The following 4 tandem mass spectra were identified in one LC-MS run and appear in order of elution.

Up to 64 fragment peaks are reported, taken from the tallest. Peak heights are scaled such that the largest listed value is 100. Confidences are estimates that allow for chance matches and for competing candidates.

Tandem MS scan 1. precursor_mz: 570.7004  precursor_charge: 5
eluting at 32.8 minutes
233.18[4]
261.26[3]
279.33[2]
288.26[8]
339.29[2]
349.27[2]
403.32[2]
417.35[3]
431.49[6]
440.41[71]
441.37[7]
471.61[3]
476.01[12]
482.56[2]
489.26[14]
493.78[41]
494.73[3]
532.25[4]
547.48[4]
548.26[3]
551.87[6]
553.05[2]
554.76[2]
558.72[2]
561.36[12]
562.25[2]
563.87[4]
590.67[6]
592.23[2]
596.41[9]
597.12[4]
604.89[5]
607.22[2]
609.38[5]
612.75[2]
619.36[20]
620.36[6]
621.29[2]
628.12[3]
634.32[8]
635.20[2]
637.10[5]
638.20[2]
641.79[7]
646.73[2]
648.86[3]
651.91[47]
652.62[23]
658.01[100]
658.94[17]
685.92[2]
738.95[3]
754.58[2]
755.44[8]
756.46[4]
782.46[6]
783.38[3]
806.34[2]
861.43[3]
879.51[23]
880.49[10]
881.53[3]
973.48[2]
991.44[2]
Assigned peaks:
658.01 → b17+++
440.41 → y7++
879.51 → y7
619.36 → y5
476.01 → y8++
880.49 → y7 isotope
288.26 → y2 or b2
782.46 → y6
620.36 → y5 isotope
604.89 → b10++
532.25 → y4
861.43 → y7-H2O
783.38 → y6 isotope
417.35 → y3
403.32 → b3
Possible peptides: {"MRDRARAHVDALRTHLAPYSDELR": 0.90}

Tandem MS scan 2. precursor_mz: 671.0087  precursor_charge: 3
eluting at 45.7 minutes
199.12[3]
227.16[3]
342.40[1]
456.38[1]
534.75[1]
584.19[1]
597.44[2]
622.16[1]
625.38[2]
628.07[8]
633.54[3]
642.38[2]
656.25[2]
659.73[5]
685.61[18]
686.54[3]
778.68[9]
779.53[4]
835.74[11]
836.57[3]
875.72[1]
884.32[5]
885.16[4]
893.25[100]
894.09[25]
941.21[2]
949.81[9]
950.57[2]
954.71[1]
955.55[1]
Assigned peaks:
893.25 → y15++
685.61 → y12++
835.74 → y14++
778.68 → y13++
949.81 → y16++
628.07 → y11++
227.16 → b2
199.12 → a2
633.54 → y16+++
642.38 → b5
Possible peptides: {"LLDNWDSVTSTFSKLRE": 0.99}

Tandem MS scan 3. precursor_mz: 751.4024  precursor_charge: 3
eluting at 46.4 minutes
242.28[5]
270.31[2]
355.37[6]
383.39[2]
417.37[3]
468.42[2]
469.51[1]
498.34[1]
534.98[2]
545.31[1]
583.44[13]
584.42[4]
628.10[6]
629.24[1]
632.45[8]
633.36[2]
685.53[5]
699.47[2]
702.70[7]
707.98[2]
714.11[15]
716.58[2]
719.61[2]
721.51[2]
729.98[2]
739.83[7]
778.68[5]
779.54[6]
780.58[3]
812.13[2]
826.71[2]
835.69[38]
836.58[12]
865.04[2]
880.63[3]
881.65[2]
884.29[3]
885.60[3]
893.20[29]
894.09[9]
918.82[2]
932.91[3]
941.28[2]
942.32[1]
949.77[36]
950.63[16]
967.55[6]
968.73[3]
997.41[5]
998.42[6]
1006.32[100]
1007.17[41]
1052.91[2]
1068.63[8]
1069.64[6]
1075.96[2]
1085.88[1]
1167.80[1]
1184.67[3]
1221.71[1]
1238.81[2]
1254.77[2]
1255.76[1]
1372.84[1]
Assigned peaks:
1006.32 → y17++
835.69 → y14++
949.77 → y16++
893.20 → y15++
714.11 → y18+++
583.44 → b5
632.45 → y5
1068.63 → y9
628.10 → y11++
779.54 → y6
967.55 → y8
1069.64 → y9 isotope
355.37 → b3
242.28 → b2
778.68 → y13++
685.53 → y12++
780.58 → y6 isotope
880.63 → y7
968.73 → y8 isotope
1184.67 → b10
417.37 → y3
1254.77 → y11
633.36 → y5 isotope
468.42 → b4
881.65 → y7 isotope
1255.76 → y11 isotope
1372.84 → b12
Possible peptides: {"LKLLDNWDSVTSTFSKLRE": 0.99}

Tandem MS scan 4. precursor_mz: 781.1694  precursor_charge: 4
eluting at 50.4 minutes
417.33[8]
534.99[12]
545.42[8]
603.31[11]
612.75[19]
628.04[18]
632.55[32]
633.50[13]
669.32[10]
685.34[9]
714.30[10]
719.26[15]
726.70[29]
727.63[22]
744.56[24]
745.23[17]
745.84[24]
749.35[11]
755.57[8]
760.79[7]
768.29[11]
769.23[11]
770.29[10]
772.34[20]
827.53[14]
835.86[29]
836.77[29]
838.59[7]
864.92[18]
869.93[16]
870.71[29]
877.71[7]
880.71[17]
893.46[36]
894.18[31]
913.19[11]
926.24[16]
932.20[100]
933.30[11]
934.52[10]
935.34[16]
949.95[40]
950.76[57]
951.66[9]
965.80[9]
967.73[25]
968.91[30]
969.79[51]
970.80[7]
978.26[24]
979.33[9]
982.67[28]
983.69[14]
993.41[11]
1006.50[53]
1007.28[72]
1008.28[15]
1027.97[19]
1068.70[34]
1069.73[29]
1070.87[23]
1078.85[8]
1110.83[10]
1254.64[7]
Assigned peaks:
932.20 → y24+++
1006.50 → y17++
949.95 → y16++
893.46 → y15++
1068.70 → y9
632.55 → y5
726.70 → b14++
1069.73 → y9 isotope
982.67 → b10
967.73 → y8
978.26 → b18++
612.75 → b12++
1027.97 → b19++
880.71 → y7
983.69 → b10 isotope
633.50 → y5 isotope
534.99 → y9++
913.19 → y23+++
669.32 → b13++
1110.83 → b11
755.57 → b8
545.42 → y4
417.33 → y3
1254.64 → y11
Possible peptides: {"GSALGKQLNLKLLDN[Deamidated]WDSVTSTFSKLRE": 0.90}

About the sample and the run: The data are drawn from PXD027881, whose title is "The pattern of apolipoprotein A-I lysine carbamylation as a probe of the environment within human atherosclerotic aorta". This sample is of Homo sapiens origin. Recombinant apoA-I, lipid-poor or in reconstituted HDL, was carbamylated in vitro by the myeloperoxidase system or by cyanate. Carbamylated lysine sites were mapped to compare the enzymatic and non-enzymatic pathways. The patterns were then compared with apoA-I from human atherosclerotic aorta. The proteins had been digested by Glu-C. Acquired on Orbitrap Fusion Lumos with CID. Expect fragment mass errors of up to 0.5 m/z.